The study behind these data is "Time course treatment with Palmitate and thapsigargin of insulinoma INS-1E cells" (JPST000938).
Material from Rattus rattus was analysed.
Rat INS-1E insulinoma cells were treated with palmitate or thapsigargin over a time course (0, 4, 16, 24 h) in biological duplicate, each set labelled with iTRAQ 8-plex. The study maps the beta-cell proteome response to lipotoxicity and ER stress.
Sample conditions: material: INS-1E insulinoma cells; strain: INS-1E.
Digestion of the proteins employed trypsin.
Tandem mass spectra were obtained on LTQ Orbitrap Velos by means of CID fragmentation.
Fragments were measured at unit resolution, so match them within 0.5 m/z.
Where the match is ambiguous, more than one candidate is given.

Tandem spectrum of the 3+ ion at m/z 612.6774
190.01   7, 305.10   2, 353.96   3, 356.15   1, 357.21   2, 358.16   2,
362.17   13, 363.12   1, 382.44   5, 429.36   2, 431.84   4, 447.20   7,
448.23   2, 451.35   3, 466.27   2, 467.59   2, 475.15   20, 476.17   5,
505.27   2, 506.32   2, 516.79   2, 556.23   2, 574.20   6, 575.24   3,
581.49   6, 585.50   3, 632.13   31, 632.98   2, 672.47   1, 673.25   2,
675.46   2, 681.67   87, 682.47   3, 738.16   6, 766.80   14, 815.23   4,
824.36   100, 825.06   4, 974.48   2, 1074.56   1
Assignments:
  190.01 b1
  305.10 b2
  353.96 y3++
  362.17 b3
  363.12 b3 iso1
  431.84 y5++
  447.20 a4
  475.15 b4
  476.17 b4 iso1
  516.79 y7++
  574.20 b5
  575.24 b5 iso1
  581.49 y8++
  632.13 y9++
  675.46 b6
  681.67 y10++
  738.16 y11++
  766.80 y12++
  824.36 y13++
  974.48 b9
Shortlist:
- (ac)-M(ox)DGIVTEVAVGVK(itraq8)R, probability 99%
Elemental formula: C72[13C]7H138N21[15N]O25S; Calculated mass: 1835.0129 Da; Precursor error: -1.4 ppm; Neutral mass: 1835.010 Da; Order not fixed by the main ion series: V8-A9, V10-G11, V12-R14